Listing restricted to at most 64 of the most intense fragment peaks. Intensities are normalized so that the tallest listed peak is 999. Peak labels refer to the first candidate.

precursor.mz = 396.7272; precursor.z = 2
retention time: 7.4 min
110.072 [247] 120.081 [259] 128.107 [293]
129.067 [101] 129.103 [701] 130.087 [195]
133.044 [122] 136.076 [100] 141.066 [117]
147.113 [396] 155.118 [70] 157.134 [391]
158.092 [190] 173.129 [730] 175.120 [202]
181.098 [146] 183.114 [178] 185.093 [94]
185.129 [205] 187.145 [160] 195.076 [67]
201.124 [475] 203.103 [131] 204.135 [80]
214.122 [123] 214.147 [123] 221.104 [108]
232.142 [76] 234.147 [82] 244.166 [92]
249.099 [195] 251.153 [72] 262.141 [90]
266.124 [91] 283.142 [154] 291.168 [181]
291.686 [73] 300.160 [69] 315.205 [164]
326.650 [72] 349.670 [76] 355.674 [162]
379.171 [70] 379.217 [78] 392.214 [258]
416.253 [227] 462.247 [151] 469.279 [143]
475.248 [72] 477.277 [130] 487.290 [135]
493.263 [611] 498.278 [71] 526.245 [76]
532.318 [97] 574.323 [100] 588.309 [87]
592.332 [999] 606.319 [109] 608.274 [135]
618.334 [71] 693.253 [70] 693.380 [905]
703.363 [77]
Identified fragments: y1-H2O (129.103); y1-NH3 (130.087); y1 (147.113); a2 (173.129); b2-H2O (183.114); internal TT-H2O (185.093); b2 (201.124); internal TT (203.103); y2 (234.147); y3 (291.168); y4 (392.214); y5-H2O (475.248); y5 (493.263); y6-H2O (574.323); y6 (592.332); y7 (693.380)
Candidates:
1. VTVTTGSK [0.99]
PTMs: none | Elemental formula: C33H61N9O13 | Calculated monoisotopic mass: 791.4389 Da | Mass error: +1.2 ppm | Explained intensity: 50% | Cleavages seen: 7 of 7 | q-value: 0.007 | Organism: Danio rerio | Measured neutral mass: 791.440 Da | Residues the ladder does not order: none

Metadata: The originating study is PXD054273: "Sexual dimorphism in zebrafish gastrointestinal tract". Organism: Danio rerio. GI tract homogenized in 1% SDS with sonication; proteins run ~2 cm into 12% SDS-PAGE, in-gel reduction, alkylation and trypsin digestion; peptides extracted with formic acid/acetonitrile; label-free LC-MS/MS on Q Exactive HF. Recorded for this sample: material: gastrointestinal tract. Digestion was done with trypsin. These are HCD spectra acquired on Q Exactive HF.